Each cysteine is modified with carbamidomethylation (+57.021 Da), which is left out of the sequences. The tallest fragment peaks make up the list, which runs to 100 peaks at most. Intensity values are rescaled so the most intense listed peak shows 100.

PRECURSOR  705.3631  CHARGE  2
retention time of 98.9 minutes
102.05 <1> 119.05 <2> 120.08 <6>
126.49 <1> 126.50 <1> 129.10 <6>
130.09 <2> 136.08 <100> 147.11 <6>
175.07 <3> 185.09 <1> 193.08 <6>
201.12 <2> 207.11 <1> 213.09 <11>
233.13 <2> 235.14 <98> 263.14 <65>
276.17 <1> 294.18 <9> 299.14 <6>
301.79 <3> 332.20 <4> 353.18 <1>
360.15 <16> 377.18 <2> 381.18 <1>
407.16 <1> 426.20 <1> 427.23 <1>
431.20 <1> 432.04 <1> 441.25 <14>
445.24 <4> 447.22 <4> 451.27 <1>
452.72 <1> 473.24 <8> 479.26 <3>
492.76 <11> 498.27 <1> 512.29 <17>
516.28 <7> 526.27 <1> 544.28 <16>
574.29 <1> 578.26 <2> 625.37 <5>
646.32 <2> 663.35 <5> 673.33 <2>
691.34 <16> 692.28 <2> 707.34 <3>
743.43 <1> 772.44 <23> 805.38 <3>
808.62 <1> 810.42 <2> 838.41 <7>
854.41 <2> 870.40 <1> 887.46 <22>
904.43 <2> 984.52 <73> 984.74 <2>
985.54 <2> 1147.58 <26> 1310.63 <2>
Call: VYYPDFLAFFK
Confidence: 99%
Formula: C74H96N12O16
Error: +3.5 ppm
Cleavages seen: 10 of 10
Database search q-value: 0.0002
Source protein: HypA protein (SMACR_02639, A0A8S9A2Q6)
Observed mass: 1408.712 Da
Cleavage: one end was not made by the enzyme
Stretches of unproven order: none
Ions assigned:
m/z 136.08: imm(Y)
m/z 235.14: a2
m/z 984.52: y8
m/z 263.14: b2
m/z 1147.58: y9
m/z 772.44: y6
m/z 887.46: y7
m/z 512.29: y4
m/z 544.28: PDFLA internal
m/z 691.34: PDFLAF internal
m/z 360.15: PDF internal
m/z 441.25: y3
m/z 492.76: y8(2+)
m/z 213.09: PD internal
m/z 294.18: y2
m/z 473.24: PDFL internal
m/z 147.11: y1
m/z 120.08: imm(F)
m/z 129.10: y1-H2O
m/z 625.37: y5
m/z 332.20: FLA internal
m/z 447.22: DFLA internal
m/z 479.26: FLAF internal
m/z 1310.63: y10
m/z 130.09: y1-NH3
m/z 185.09: PD-CO internal
m/z 574.29: y9(2+)
m/z 276.17: y2-H2O
m/z 426.20: b3

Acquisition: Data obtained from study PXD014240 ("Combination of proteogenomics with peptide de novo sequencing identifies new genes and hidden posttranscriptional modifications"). Biological source: Sordaria macrospora. The sample: strain: R19027 (wild type); genotype: wild type; genome: PRJNA391581; material: mycelium; time: 7 days; medium: BMM liquid medium; method: trypsin digestion, pH 8. Proteins were subjected to digestion with trypsin.